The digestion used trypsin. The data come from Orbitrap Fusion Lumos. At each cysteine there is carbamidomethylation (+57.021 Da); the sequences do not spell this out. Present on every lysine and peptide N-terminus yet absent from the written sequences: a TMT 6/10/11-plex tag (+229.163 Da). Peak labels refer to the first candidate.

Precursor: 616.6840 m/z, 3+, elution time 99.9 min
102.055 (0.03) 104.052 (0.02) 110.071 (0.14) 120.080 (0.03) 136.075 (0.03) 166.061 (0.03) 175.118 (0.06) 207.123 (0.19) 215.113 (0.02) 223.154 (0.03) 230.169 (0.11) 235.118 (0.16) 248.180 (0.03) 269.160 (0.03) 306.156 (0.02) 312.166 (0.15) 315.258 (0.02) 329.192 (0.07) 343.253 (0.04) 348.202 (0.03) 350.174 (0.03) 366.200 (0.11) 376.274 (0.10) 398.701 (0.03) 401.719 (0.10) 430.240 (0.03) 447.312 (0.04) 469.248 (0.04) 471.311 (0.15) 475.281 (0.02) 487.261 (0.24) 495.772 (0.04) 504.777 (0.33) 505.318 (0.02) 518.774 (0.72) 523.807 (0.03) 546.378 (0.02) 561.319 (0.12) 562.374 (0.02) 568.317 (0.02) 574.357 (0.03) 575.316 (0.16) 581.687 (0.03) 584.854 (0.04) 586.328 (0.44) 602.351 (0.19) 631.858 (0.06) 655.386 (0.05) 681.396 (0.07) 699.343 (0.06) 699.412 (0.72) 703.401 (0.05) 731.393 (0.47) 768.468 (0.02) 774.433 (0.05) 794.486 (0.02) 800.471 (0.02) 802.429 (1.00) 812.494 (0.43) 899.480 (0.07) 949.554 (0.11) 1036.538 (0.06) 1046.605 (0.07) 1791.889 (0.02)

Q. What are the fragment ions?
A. 175.118 is y1 +R; 329.192 is y3 +PG; 430.240 is y4 +T; 487.261 is y5 +G; 586.328 is y6 +V; 699.412 is y7 +I; 812.494 is y8 +I; 949.554 is y9 +H; 475.281 is y9(2+); 1046.605 is y10 +P; 523.807 is y10(2+); 343.253 is b1 +L; 471.311 is b2 +Q; 602.351 is b3 +M; 731.393 is b4 +E; 802.429 is b5 +A; 899.480 is b6 +P; 1036.538 is b7 +H; 518.774 is b7(2+); 575.316 is b8(2+) +I; 631.858 is b9(2+) +I; 681.396 is b10(2+) +V; 215.113 is y2-NH3; 312.166 is y3-NH3; 469.248 is y5-H2O; 568.317 is y6-H2O; 794.486 is y8-H2O; 315.258 is a1; 574.357 is a3; 703.401 is a4; 774.433 is a5; 207.123 is int. PH-CO; 235.118 is int. PH; 306.156 is int. APH; 348.202 is int. PHI; 102.055 is E immonium; 104.052 is M immonium; 110.071 is H immonium; 230.169 is cleaved tag

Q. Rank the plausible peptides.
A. LQMEAPHIIVGTPGR
Reliability: very high

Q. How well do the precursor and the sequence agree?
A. Since the calculated m/z is 616.6836, the error works out to +0.6 ppm.

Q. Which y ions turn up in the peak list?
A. y1, y3, y4, y5, y6, y7, y8, y9 and y10.

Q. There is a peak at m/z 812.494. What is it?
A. m/z 812.494 corresponds to y8, i.e. the last 8 residues (IIVGTPGR), charge 1+.